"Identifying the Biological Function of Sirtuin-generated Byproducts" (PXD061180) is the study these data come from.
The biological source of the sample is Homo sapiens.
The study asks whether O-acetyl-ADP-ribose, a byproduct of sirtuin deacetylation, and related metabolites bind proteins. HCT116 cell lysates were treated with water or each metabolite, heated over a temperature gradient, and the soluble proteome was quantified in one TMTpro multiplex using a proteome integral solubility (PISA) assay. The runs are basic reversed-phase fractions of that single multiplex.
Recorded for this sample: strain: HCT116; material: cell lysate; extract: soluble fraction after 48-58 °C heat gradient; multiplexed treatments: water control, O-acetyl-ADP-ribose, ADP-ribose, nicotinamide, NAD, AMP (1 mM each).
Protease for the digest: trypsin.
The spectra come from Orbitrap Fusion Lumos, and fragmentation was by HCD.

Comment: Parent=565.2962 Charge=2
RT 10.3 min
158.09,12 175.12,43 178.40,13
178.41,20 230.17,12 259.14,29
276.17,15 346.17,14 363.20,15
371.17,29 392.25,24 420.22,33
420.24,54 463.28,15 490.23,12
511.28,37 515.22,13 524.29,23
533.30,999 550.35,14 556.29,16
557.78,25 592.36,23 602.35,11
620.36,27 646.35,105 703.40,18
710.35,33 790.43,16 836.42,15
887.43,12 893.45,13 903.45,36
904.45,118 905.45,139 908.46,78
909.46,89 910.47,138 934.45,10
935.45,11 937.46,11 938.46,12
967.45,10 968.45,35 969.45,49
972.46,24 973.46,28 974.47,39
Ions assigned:
158.09,y1-NH3
175.12,y1
259.14,y2-NH3
276.17,y2
346.17,y3-NH3
363.20,y3
392.25,a1
420.24,b1
533.30,parent-CH4SO++
556.29,parent-H2O++
592.36,a3
602.35,b3-H2O
620.36,b3
646.35,y6-CH4SO
703.40,b4-CH4SO
710.35,y6
790.43,b5-CH4SO
836.42,b5-H2O
937.46,b6-H2O
938.46,b6-H2O isotope
ID: [TMTpro]-DLSM[Oxidation]STR
Estimated confidence: 0.90
Runners-up: none
Mods: a TMTpro tag on the N-terminus and oxidation on M4
Chemical formula: C39[13C]7H81N11[15N]2O17S
Explained intensity: 58%
Bond coverage: 5 of 6
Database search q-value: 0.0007
Protein's organism: Homo sapiens
Neutral mass: 1128.578 Da